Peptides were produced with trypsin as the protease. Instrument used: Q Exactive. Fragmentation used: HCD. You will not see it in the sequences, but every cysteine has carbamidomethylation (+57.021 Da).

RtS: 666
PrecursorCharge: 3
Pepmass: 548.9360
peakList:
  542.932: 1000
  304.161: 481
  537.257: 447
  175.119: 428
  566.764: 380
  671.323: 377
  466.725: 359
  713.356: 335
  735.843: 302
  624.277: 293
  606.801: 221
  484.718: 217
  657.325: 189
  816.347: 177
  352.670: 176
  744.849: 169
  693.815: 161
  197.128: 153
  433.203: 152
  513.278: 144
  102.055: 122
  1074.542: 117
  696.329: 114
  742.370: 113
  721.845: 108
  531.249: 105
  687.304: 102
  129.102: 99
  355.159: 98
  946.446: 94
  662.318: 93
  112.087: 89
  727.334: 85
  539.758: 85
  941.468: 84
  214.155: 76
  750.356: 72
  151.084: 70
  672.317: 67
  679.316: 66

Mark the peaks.
102.06 (immonium E) | 112.09 (immonium R-17) | 175.12 (y1) | 214.16 (a2) | 304.16 (y2) | 352.67 (y5^2+) | 433.20 (y3) | 466.73 (y7^2+) | 513.28 (b4) | 531.25 (y8^2+) | 542.93 (prec-18^3+) | 566.76 (y9^2+) | 606.80 (b10^2+) | 624.28 (y10^2+) | 662.32 (b11-18^2+) | 671.32 (b11^2+) | 687.30 (y5-17) | 693.82 (y11-17^2+) | 696.33 (b6-17) | 713.36 (b6) | 727.33 (b12-17^2+) | 735.84 (b12^2+) | 750.36 (y12-17^2+) | 816.35 (y6-17) | 941.47 (b8)

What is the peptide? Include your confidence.
QLRDAEVERDEER - 99%

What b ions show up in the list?
b4, b6, b8, b10, b11 and b12.